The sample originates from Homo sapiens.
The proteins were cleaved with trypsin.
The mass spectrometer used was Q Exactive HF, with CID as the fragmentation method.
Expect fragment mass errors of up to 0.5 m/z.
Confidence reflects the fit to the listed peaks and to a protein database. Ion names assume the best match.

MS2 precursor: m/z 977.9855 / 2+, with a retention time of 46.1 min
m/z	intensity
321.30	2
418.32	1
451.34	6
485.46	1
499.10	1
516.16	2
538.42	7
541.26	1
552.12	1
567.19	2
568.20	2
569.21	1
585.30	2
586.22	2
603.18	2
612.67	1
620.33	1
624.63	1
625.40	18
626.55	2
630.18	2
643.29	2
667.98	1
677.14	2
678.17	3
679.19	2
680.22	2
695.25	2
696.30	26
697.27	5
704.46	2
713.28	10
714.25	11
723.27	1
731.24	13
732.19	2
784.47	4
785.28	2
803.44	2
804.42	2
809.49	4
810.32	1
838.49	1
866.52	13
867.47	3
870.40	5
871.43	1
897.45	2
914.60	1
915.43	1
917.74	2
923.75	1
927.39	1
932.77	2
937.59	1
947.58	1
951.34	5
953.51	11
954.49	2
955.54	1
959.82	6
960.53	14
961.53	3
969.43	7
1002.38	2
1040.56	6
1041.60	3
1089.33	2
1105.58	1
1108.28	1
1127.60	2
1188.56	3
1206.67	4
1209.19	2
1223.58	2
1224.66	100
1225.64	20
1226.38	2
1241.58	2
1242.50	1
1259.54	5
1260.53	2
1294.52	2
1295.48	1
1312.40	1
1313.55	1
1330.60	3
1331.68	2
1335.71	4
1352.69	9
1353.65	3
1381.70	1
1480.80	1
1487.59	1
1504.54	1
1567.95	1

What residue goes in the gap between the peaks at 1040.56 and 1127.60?
It works out to 87.04, which fits serine (S) (residue mass 87.03).

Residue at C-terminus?
Lysine, written K.

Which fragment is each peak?
- y1, 451.34
- y2, 538.42
- y3, 625.40
- y4, 696.30
- y5, 809.49
- y6, 866.52
- y7, 953.51
- y8, 1040.56
- y9, 1127.60
- y10, 1224.66
- y11, 1352.69
- y13^2+, 784.47
- y15^2+, 870.40
- b7, 731.24
- b10, 1002.38
- b13, 1259.54
- b14, 1330.60
- y10-18, 1206.67
- y11-17, 1335.71
- b6-18, 585.30
- b7-18, 713.28
- b7-17, 714.25
- y3 13C, 626.55
- y4 13C, 697.27
- b7 13C, 732.19
- y6 13C, 867.47
- y7 13C, 954.49
- y8 13C, 1041.60
- y10 13C, 1225.64
- b13 13C, 1260.53
- b14 13C, 1331.68
- y11 13C, 1353.65

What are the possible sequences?
TNGDSQQPSSSGLASSK(tmtpro)
ID confidence: high
Other contenders: none found

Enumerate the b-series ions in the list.
b7, b10, b13 and b14.

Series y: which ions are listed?
y1, y2, y3, y4, y5, y6, y7, y8, y9, y10, y11, y13 and y15.

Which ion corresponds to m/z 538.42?
Ion y2 is the peak at m/z 538.42: the last 2 residues (SK), charge 1+.